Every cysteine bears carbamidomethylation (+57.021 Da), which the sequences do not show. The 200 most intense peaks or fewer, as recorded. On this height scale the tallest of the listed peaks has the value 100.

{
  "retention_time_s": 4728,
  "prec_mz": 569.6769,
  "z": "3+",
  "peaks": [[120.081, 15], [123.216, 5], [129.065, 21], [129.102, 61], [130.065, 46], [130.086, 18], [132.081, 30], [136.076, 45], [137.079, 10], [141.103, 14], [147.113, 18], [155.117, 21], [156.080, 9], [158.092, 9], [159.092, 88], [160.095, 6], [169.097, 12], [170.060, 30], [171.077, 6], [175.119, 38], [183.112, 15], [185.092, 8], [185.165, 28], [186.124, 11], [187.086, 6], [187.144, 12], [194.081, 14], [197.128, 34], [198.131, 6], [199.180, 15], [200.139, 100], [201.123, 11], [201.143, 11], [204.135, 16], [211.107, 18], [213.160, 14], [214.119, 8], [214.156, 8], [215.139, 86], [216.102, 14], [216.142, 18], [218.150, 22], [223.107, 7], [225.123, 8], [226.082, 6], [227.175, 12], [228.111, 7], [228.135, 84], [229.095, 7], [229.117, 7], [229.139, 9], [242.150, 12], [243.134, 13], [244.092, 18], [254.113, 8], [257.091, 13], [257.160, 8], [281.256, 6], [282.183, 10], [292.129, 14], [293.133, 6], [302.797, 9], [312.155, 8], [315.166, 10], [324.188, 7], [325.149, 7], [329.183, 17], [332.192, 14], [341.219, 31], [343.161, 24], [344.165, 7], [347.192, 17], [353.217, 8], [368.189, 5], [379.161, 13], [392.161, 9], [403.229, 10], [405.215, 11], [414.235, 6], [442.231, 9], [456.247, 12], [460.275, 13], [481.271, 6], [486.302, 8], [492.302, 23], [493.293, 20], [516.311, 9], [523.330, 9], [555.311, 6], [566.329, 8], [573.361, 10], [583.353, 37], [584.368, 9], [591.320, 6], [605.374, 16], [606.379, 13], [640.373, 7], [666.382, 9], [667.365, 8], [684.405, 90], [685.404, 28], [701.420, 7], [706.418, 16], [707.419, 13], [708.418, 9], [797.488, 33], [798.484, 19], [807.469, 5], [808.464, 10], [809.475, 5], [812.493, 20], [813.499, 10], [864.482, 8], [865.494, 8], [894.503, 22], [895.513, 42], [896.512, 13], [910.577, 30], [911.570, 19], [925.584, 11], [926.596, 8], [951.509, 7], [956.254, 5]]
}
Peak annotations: 129.102 [y1-H2O+], 130.086 [y1-NH3+], 147.113 [y1+], 186.124 [y2-H2O+], 200.139 [a2+], 201.143 [a2+ 13C], 204.135 [y2+], 211.107 [b2-NH3+], 228.135 [b2+], 229.139 [b2+ 13C], 282.183 [internal-PAL], 315.166 [y3-NH3+], 324.188 [b3-NH3+], 325.149 [internal-VEN-H2O], 332.192 [y3+], 341.219 [b3+], 343.161 [internal-VEN], 344.165 [internal-VEN 13C], 353.217 [internal-PALA], 403.229 [y4+], 442.231 [internal-VENV], 456.247 [internal-LVEN], 516.311 [y5+], 667.365 [y7-NH3+], 684.405 [y7+], 685.404 [y7+ 13C], 812.493 [y8+], 813.499 [y8+ 13C], 895.513 [b8+], 896.512 [b8+ 13C], 925.584 [y9+], 926.596 [y9+ 13C]
Peptide candidates:
#1 VQLVENVIKPALAQGK, high, 99%
Monoisotopic mass: 1706.0091 Da; Precursor mass error: -0.1 ppm; Explained intensity: 35%; Cleavages seen: 10 of 15; Protein: Thymidylate kinase (tmk, B4ETD4); Residues: 78-93; Measured neutral mass: 1706.009 Da; Order taken from the database: V1-Q2, V4-V7, P10-A11
Likely also present: WSYQLIEAK (2+), giving 218.150 [y2+], 347.192 [y3+], 460.275 [y4+], 573.361 [y5+], 701.420 [y6+], 864.482 [y7+], 951.509 [y8+]

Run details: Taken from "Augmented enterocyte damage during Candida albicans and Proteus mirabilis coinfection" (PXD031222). Organisms in this study: Candida albicans and Proteus mirabilis HI4320. Experimental condition: strain: HI4320; medium: KBM cell culture medium; treatment: none (unconditioned medium); time: 5 h. The peptides come from proteins digested with trypsin. Spectra from Q Exactive HF.